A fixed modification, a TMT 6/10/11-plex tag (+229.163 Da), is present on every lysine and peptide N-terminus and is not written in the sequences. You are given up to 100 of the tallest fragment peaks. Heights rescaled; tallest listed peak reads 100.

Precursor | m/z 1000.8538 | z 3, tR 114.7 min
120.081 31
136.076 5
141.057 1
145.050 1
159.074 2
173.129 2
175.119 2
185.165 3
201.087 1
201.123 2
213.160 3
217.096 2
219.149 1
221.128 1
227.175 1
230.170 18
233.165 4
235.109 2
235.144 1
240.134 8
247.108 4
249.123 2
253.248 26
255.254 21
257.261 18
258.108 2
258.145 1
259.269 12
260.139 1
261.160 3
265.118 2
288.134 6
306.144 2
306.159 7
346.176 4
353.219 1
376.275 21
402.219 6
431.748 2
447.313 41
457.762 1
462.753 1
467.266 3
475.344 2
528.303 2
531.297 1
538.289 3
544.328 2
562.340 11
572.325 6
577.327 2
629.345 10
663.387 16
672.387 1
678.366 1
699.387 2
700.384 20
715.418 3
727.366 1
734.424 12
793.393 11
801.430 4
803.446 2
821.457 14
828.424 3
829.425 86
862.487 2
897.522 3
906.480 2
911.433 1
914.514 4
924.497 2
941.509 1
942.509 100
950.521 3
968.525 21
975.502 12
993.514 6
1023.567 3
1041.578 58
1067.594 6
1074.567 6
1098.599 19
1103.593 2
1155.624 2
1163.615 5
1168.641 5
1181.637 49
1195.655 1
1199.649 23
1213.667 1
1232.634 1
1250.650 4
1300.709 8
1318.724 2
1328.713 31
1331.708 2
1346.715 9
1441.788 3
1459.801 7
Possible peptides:
  ETAFDISVASEIMAVLALTTSLSDMR	fairly confident
Modifications: only the fixed ones | Calculated monoisotopic mass: 2999.5398 Da | Matched intensity: 12% | Bonds covered: 9 of 25 | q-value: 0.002 | Protein: formate--tetrahydrofolate ligase (KIW84_066450, A0A9D4WI23) | Organism: Pisum sativum | Neutral mass: 2999.540 Da | Residues whose order the peaks leave open: E1-A3, V8-A9, E11-D24
Fragment matches: 120.081 [F immonium], 230.170 [intact tag], 975.502 [b7-H2O], 793.393 [b5], 306.159 [y2], 993.514 [b7], 1074.567 [b8-H2O], 1163.615 [b9], 1250.650 [b10], 906.480 [b6], 175.119 [y1], 531.297 [b3], 1232.634 [b10-H2O], 678.366 [b4]

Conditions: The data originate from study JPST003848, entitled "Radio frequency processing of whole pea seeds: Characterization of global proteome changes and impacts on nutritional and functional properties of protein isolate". Taxonomy: Lathyrus oleraceus subsp. oleraceus. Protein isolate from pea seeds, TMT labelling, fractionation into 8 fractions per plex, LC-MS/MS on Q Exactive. The sample: material: seed protein isolate. Proteolysis was carried out with trypsin. These spectra were measured on Q Exactive.